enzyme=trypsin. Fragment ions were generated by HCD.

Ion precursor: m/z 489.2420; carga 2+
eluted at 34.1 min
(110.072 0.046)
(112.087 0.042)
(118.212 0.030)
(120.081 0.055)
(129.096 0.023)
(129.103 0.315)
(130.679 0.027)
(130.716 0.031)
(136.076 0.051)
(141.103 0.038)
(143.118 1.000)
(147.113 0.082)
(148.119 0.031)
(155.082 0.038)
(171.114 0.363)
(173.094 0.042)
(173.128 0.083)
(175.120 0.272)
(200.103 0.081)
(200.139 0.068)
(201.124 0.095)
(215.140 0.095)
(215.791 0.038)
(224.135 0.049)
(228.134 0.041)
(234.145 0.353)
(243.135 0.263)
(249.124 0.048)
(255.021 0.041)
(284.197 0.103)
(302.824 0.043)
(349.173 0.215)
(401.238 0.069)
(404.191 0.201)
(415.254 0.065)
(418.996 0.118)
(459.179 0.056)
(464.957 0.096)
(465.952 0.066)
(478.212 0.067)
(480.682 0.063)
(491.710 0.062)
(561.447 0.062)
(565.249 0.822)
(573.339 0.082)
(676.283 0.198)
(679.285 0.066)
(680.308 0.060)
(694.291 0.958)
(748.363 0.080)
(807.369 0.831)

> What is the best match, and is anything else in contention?
* GLLESEDSK (secure, 99%)

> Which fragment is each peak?
* 143.118 = a2
* 694.291 = y6
* 807.369 = y7
* 565.249 = y5
* 171.114 = b2
* 234.145 = y2
* 129.103 = y1-H2O
* 243.135 = internal-LE
* 349.173 = y3
* 404.191 = y7++
* 676.283 = y6-H2O
* 284.197 = b3
* 215.140 = internal-LE-CO
* 147.113 = y1
* 478.212 = y4